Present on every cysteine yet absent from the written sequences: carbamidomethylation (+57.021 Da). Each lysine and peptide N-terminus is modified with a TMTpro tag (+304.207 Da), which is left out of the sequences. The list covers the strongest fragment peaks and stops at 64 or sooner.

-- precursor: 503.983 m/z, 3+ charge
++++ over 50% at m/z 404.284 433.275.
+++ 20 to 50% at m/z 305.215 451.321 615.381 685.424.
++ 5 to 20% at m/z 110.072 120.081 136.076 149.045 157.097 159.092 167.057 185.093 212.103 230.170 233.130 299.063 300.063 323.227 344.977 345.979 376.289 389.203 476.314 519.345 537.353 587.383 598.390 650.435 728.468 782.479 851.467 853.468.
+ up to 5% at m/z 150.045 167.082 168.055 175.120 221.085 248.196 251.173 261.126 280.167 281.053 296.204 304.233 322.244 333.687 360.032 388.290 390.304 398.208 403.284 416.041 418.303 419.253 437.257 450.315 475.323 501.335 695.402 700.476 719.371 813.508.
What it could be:
1. VPNLPSFK: secure
Modified residues: only the fixed ones | Intensity explained: 42% | Backbone bonds with an ion: 7 of 7 | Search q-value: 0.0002 | Organism: Mus musculus | Precursor neutral mass: 1508.927 Da | Stretches of unproven order: none
Peak identities: 120.081 = Imm-F; 305.215 = cleaved tag; 376.289 = a1; 404.284 = b1; 451.321 = y1; 501.335 = b2; 587.383 = a3; 598.390 = y2; 615.381 = b3; 685.424 = y3; 728.468 = b4; 782.479 = y4

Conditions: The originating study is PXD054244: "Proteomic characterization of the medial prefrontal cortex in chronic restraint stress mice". This one is from Mus musculus. Conditions of this sample: material: medial prefrontal cortex. The digesting enzyme was trypsin. The instrument in this experiment was Orbitrap Fusion Lumos.